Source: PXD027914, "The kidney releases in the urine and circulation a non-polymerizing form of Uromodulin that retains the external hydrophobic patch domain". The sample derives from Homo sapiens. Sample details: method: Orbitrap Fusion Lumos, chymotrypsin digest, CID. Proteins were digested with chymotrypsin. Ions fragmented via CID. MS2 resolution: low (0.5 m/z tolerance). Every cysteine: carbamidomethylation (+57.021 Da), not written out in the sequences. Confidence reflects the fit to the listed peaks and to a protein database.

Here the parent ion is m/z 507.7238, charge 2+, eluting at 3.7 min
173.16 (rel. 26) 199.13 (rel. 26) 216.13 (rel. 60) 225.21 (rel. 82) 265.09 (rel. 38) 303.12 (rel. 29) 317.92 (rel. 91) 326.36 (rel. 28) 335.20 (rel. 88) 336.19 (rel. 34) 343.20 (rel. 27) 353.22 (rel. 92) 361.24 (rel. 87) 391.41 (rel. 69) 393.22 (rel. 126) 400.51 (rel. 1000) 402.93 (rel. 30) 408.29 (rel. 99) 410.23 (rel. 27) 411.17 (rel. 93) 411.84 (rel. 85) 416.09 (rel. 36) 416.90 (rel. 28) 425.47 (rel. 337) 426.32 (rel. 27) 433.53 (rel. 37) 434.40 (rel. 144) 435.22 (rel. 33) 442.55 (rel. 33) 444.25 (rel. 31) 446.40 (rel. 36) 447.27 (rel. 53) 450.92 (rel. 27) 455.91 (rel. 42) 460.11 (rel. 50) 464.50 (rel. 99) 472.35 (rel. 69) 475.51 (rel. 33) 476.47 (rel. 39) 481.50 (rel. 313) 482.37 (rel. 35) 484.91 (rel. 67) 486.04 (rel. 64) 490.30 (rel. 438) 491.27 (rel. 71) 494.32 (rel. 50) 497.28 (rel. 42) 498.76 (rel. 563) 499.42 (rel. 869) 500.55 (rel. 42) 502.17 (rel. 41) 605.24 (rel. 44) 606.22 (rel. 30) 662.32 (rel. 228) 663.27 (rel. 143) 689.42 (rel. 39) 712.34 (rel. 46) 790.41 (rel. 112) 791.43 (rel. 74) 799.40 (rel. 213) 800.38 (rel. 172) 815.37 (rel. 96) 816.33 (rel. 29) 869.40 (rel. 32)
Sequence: SQHGSASGHF - 99%
Calculated mass: 1013.4315 Da | Intensity explained: 42% | Cleavages seen: 8 of 9 | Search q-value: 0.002 | From protein: Hornerin (HRNR, Q86YZ3) | Position in protein: 829-838 | Neutral mass: 1013.433 Da
Annotation: b2-NH3 (199.13), b2 (216.13), b3-H2O (335.20), b3 (353.22), b4-NH3 (393.22), y8++ (400.51), b4 (410.23), b9++ (425.47), y4 (447.27), y9++ (464.50), b5 (497.28), parent-H2O++ (498.76), y6 (605.24), y7 (662.32), b8 (712.34), y8 (799.40)